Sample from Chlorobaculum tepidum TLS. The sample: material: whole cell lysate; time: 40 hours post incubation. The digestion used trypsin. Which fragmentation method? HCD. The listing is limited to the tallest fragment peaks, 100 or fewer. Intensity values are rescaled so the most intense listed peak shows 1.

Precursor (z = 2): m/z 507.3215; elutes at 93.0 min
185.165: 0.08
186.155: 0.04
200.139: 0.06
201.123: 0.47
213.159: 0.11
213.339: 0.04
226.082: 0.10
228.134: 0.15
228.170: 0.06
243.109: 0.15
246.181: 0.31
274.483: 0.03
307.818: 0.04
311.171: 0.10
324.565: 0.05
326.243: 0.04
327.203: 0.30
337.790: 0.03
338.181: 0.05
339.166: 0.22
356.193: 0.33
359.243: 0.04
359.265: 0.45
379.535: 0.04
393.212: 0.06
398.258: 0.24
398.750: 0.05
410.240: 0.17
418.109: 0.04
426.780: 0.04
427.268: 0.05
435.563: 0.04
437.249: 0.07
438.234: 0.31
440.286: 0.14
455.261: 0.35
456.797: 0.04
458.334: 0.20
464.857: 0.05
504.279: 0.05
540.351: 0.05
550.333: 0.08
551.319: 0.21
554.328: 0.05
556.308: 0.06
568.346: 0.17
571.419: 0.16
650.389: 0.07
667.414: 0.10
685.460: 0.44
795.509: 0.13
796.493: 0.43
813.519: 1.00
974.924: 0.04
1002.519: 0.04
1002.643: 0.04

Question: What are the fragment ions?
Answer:
ion	m/z
y2	246.181
y3	359.265
y4	458.334
y5	571.419
y6	685.460
y7	813.519
y8 2+	456.797
b2	201.123
b5	556.308
y2-H2O	228.170
y7-NH3	796.493
y7-NH3 2+	398.750
b3-H2O	311.171
internal LV-CO	185.165
internal VQ-CO	200.139
internal LV	213.159
internal VQ	228.134
internal QN	243.109
internal LVI	326.243
internal NLV	327.203
internal QNL	356.193
internal NLVI	440.286
internal VQNL	455.261

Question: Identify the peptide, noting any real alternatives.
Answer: TVQNLVIVK
Match confidence: near certain
Alternatives: none close

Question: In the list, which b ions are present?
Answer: b2 and b5.

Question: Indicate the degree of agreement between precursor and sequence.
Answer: We calculate m/z 507.3213, so the error is +0.4 ppm.

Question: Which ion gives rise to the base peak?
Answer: That peak, m/z 813.519, is y7: the last 7 residues (QNLVIVK), charge 1+.